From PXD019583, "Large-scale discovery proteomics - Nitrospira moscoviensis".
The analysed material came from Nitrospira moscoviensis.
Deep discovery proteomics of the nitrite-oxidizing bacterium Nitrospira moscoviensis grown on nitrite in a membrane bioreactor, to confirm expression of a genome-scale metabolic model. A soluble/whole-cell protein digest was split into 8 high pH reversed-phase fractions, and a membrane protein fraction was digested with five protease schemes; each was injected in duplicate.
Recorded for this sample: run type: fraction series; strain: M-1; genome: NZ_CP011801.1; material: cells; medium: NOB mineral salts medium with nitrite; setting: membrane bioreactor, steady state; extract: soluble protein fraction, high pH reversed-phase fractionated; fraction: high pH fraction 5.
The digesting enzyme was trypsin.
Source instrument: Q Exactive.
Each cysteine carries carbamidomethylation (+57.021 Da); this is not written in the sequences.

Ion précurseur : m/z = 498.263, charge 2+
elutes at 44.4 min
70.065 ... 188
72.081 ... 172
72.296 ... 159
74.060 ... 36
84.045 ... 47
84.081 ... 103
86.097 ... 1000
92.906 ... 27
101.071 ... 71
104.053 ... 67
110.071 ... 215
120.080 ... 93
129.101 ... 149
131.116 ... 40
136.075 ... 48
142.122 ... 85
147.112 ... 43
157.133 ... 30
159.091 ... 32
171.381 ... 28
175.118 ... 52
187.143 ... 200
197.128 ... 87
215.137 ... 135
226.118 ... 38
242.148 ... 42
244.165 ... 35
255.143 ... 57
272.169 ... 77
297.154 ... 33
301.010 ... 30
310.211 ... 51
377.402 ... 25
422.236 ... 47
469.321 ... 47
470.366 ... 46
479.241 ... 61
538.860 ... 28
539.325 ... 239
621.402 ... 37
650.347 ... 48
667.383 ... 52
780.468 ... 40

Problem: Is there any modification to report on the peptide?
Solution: No, none to report.

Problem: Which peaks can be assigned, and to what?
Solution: 147.112: y1+ +K, 422.236: y3+ +FQ, 650.347: y5+ +VE, 215.137: b2+ +IT, 129.101: y1-H2O+, 197.128: b2-H2O+, 187.143: a2+, 72.081: imm V, 74.060: imm T, 84.045: imm E-H2O, 84.081: imm K-NH3, 86.097: imm L/I, 101.071: imm Q, 104.053: imm M, 120.080: imm F

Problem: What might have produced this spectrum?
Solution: ITMVEFQK [strong]